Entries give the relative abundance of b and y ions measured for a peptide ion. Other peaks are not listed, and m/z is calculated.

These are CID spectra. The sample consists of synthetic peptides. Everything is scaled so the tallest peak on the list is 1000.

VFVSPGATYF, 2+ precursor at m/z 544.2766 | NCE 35
• 166.086 — 100 = y1,
• 247.144 — 110 = b2,
• 329.150 — 90 = y2,
• 346.213 — 120 = b3,
• 430.197 — 230 = y3,
• 433.245 — 550 = b4,
• 501.234 — 40 = y4,
• 530.297 — 70 = b5,
• 558.256 — 10 = y5,
• 587.319 — 10 = b6,
• 655.309 — 1000 = y6,
• 658.356 — 380 = b7,
• 742.341 — 250 = y7,
• 759.404 — 120 = b8,
• 841.409 — 20 = y8,
• 922.467 — 300 = b9

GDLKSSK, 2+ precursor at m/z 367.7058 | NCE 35
• 147.113 — 30 = y1,
• 173.056 — 40 = b2,
• 234.145 — 10 = y2,
• 281.682 — 1000 = y5(2+),
• 286.140 — 10 = b3,
• 321.177 — 170 = y3,
• 339.195 — 70 = y6(2+),
• 449.272 — 120 = y4,
• 562.356 — 110 = y5,
• 588.299 — 30 = b6

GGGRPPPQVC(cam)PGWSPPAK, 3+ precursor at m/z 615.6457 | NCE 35
• 218.150 — 30 = y2,
• 261.643 — 10 = b6(2+),
• 310.169 — 20 = b7(2+),
• 328.173 — 50 = b4,
• 374.198 — 190 = b8(2+),
• 412.255 — 180 = y4,
• 420.224 — 540 = y8(2+),
• 423.733 — 390 = b9(2+),
• 425.226 — 40 = b5,
• 499.287 — 130 = y5,
• 500.239 — 290 = y9(2+),
• 503.748 — 1000 = b10(2+),
• 522.278 — 20 = b6,
• 549.774 — 100 = y10(2+),
• 552.274 — 60 = b11(2+),
• 580.785 — 100 = b12(2+),
• 673.825 — 240 = b13(2+),
• 685.367 — 50 = y6,
• 717.341 — 340 = b14(2+),
• 742.388 — 50 = y7,
• 747.390 — 140 = b8,
• 759.382 — 80 = y14(2+),
• 814.394 — 30 = b16(2+),
• 839.441 — 880 = y8,
• 846.458 — 140 = b9,
• 849.912 — 50 = b17(2+),
• 999.472 — 150 = y9,
• 1006.489 — 130 = b10,
• 1098.540 — 50 = y10

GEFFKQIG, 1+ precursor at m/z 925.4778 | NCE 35
• 317.182 — 10 = y3,
• 334.140 — 60 = b3,
• 445.277 — 50 = y4,
• 481.208 — 160 = b4,
• 592.345 — 50 = y5,
• 609.303 — 150 = b5,
• 737.362 — 510 = b6,
• 739.414 — 110 = y6,
• 850.446 — 1000 = b7

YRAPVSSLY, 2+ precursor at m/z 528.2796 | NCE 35
• 182.081 — 280 = y1,
• 295.165 — 80 = y2,
• 320.172 — 60 = b2,
• 381.201 — 70 = b7(2+),
• 382.197 — 30 = y3,
• 391.209 — 30 = b3,
• 437.743 — 1000 = b8(2+),
• 469.229 — 90 = y4,
• 587.330 — 150 = b5,
• 665.350 — 30 = y6,
• 674.362 — 80 = b6,
• 736.388 — 80 = y7,
• 761.394 — 190 = b7,
• 874.478 — 820 = b8

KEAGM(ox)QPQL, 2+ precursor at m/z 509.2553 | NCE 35
• 258.145 — 10 = b2,
• 260.160 — 20 = y2,
• 329.182 — 80 = b3,
• 331.152 — 10 = b6(2+),
• 357.213 — 430 = y3,
• 386.203 — 60 = b4,
• 443.708 — 1000 = b8(2+),
• 485.272 — 140 = y4,
• 533.239 — 160 = b5,
• 661.297 — 540 = b6,
• 689.329 — 50 = y6,
• 758.350 — 120 = b7,
• 760.366 — 40 = y7,
• 886.409 — 100 = b8,
• 889.408 — 20 = y8

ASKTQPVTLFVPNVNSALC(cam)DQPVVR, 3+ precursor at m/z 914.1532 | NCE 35
• 274.187 — 10 = y2,
• 407.227 — 20 = b8(2+),
• 437.216 — 20 = y7(2+),
• 463.769 — 10 = b9(2+),
• 470.309 — 170 = y4,
• 493.758 — 10 = y8(2+),
• 516.278 — 50 = b5,
• 529.277 — 30 = y9(2+),
• 537.303 — 30 = b10(2+),
• 572.793 — 10 = y10(2+),
• 586.837 — 20 = b11(2+),
• 598.367 — 90 = y5,
• 613.330 — 30 = b6,
• 629.814 — 20 = y11(2+),
• 635.364 — 30 = b12(2+),
• 679.348 — 20 = y12(2+),
• 692.385 — 20 = b13(2+),
• 712.399 — 70 = b7,
• 713.394 — 130 = y6,
• 736.370 — 30 = y13(2+),
• 741.919 — 70 = b14(2+),
• 784.896 — 1000 = y14(2+),
• 798.941 — 50 = b15(2+),
• 813.446 — 80 = b8,
• 834.430 — 280 = y15(2+),
• 842.457 — 100 = b16(2+),
• 873.425 — 310 = y7,
• 877.975 — 140 = b17(2+),
• 926.531 — 70 = b9,
• 934.517 — 30 = b18(2+),
• 964.507 — 50 = y17(2+),
• 986.509 — 170 = y8,
• 1014.533 — 100 = b19(2+),
• 1057.546 — 130 = y9,
• 1064.565 — 30 = y19(2+),
• 1072.046 — 60 = b20(2+),
• 1073.599 — 110 = b10,
• 1113.091 — 70 = y20(2+),
• 1136.076 — 90 = b21(2+),
• 1144.578 — 110 = y10,
• 1172.667 — 460 = b11,
• 1177.120 — 20 = y21(2+),
• 1184.602 — 20 = b22(2+),
• 1227.644 — 30 = y22(2+),
• 1234.136 — 40 = b23(2+),
• 1258.621 — 120 = y11,
• 1269.720 — 30 = b12,
• 1283.670 — 100 = b24(2+),
• 1357.689 — 30 = y12,
• 1383.763 — 20 = b13,
• 1482.832 — 20 = b14,
• 1568.785 — 100 = y14,
• 1667.853 — 10 = y15

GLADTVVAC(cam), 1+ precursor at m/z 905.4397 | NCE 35
• 349.154 — 40 = y3,
• 357.177 — 90 = b4,
• 448.222 — 70 = y4,
• 458.225 — 70 = b5,
• 549.270 — 40 = y5,
• 557.293 — 740 = b6,
• 656.361 — 670 = b7,
• 664.297 — 100 = y6,
• 727.398 — 1000 = b8,
• 735.334 — 40 = y7